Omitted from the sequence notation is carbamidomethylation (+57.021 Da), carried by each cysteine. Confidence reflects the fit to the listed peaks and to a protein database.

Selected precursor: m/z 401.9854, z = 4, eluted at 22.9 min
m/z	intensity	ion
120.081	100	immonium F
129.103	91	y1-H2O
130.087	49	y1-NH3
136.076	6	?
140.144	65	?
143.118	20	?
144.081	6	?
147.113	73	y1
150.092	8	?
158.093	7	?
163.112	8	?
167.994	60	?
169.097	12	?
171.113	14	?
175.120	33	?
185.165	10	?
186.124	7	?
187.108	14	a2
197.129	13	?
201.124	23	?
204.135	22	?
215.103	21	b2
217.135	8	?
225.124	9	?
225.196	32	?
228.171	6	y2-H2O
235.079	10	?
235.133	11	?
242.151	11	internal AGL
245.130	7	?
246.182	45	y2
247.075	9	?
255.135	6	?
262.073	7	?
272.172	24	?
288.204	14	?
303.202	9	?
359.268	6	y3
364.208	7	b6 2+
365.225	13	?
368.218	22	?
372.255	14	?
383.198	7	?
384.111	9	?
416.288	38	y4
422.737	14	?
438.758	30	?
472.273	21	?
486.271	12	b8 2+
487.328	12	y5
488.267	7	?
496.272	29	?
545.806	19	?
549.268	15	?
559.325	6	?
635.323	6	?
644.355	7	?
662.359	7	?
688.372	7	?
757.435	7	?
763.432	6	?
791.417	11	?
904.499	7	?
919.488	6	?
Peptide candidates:
* VDLKDRPFFAGLVK, 0.99
Calculated mass: 1603.9086 Da
Error: +2.4 ppm
Share of listed intensity explained: 40%
Precursor neutral mass: 1603.912 Da
Peptide ends: one end was not made by the enzyme

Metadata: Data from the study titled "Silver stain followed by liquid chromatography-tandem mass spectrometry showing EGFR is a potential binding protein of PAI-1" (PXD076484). Taxonomy: Homo sapiens. Conditions of this sample: strain: Panc-1; material: pancreatic ductal adenocarcinoma cells; treatment: pull-down with bait Flag-PAI-1; extract: anti-Flag immunoprecipitate. The digest was prepared with trypsin. Acquired on Q Exactive Plus with HCD.